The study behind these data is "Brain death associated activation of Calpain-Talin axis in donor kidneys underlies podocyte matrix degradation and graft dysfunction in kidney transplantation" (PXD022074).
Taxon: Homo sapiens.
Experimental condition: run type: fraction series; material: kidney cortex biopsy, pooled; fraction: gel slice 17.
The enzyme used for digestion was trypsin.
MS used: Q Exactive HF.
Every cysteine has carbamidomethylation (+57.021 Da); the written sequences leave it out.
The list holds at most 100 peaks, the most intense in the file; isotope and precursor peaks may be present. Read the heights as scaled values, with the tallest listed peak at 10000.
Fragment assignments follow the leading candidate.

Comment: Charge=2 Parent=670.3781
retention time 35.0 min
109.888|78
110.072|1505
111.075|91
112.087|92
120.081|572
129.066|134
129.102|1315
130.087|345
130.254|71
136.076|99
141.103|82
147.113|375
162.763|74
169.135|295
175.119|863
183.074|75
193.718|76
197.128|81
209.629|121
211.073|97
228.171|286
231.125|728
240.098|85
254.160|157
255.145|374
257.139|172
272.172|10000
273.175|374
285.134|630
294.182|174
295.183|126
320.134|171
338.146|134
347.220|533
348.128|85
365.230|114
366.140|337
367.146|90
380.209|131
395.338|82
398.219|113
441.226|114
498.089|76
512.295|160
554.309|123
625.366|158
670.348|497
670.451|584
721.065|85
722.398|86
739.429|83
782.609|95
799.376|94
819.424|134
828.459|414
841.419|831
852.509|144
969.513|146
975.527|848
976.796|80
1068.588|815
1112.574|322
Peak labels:
* 175.119 = y1
* 272.172 = y2
* 828.459 = y7
* 975.527 = y8
* 228.171 = b2
* 365.230 = b3
* 512.295 = b4
* 739.429 = b6
* 852.509 = b7
* 1068.588 = b9
* 254.160 = y2-H2O
* 255.145 = y2-NH3
* 347.220 = b3-H2O
* 722.398 = b6-NH3
* 257.139 = int. HF-CO
* 285.134 = int. HF
* 398.219 = int. HFL
* 110.072 = H immonium
* 112.087 = R-NH3 immonium
* 120.081 = F immonium
* 111.075 = H immonium 13C
* 273.175 = y2 13C
Best hit: VKHFLNITDPR
Match confidence: secure, 99%
Modifications: none
Molecular formula: C61H98N18O16
Monoisotopic mass: 1338.7408 Da
Mass error: +0.6 ppm
Share of listed intensity explained: 68%
Bonds covered: 7 of 10